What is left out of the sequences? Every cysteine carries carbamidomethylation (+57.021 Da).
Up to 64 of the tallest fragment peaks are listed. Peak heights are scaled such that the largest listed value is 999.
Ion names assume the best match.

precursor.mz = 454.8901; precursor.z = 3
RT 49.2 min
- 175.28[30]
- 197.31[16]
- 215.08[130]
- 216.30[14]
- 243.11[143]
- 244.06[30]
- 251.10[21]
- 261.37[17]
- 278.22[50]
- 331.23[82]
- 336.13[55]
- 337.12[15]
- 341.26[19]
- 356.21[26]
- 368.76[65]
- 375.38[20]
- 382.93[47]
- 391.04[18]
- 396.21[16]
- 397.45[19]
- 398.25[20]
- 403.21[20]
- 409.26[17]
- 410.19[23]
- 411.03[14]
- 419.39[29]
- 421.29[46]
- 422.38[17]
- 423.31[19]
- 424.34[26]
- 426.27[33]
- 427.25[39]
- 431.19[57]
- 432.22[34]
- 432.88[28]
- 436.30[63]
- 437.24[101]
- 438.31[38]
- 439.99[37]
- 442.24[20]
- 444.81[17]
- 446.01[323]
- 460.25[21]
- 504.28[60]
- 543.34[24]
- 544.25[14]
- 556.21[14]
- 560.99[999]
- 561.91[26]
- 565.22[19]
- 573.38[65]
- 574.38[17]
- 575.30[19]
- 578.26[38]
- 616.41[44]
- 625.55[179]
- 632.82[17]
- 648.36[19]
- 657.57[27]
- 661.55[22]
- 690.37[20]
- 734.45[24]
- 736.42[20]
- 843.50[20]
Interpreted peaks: y2 278.22, y8++ 504.28, y9++ 560.99, y10++ 625.55, b2 243.11, b3 356.21, b9++ 543.34, a2 215.08
Possible identities:
1) LELEADREEMK 99%
Formula: C56H95N15O22S
Organism: Myxococcus xanthus
Observed mass: 1361.648 Da
Order taken from the database: E4-E9, M10-K11

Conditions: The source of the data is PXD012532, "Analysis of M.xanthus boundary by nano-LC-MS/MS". Sample source (organism): Myxococcus xanthus DK 1622. Sample details: strain: DK1622; material: colony cells from interaction zone; medium: CTT agar (1.5%); pairing: wild type with wild type (non-boundary); genotype: wild type. Digestion protease: trypsin. Acquisition details: instrument LTQ Orbitrap Velos, fragmentation CID. Low-resolution MS/MS; allow 0.5 m/z on fragment masses.